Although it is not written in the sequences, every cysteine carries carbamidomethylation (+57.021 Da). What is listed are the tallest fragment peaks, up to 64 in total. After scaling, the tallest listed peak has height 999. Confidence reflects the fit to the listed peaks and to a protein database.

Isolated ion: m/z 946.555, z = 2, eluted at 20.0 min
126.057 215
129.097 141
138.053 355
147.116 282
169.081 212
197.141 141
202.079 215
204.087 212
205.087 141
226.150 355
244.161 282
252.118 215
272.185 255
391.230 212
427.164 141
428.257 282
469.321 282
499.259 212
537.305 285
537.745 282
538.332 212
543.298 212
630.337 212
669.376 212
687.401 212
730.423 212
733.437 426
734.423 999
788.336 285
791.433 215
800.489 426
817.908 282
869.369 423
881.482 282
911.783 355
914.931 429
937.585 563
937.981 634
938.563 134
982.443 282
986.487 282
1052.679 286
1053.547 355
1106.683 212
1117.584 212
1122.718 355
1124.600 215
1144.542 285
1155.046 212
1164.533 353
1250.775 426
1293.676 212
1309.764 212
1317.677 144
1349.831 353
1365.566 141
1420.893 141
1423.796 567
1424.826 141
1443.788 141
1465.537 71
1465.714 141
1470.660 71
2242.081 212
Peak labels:
mz,ion
147.12,y1 +K
244.16,y2 +P
469.32,y4 +PK
938.56,y8
1122.72,y10 +AI
1250.78,y11 +Q
1349.83,y12 +V
1420.89,y13 +A
1309.76,b12
1423.80,b13 +N
881.48,y16-NH3²⁺
Candidate peptides:
1. LTEQAVQAINKLNPKPK, 90%
Formula: C84H146N24O25
Monoisotopic mass: 1891.0891 Da
Intensity explained: 19%
Backbone bonds with an ion: 9 of 16
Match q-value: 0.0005
From protein: Serine/threonine-protein phosphatase CPPED1 (CPPED1, Q9BRF8)
Taxon: Homo sapiens
Measured neutral mass: 1891.095 Da
Residues the ladder does not order: L1-Q4, A8-I9, N10-L12, P14-K15

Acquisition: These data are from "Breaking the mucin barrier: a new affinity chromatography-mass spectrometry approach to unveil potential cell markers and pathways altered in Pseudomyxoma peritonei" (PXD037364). The study covers Homo sapiens and Trypanosoma cruzi cruzi. Mucin homogenised, Con A then albumin/IgG depletion columns, acetone precipitation, EasyPep trypsin digestion; nanoLC on TripleTOF 6600+, pooled DDA runs for spectral library, samples by SWATH DIA. Digestion enzyme: trypsin. Spectra from TripleTOF 6600.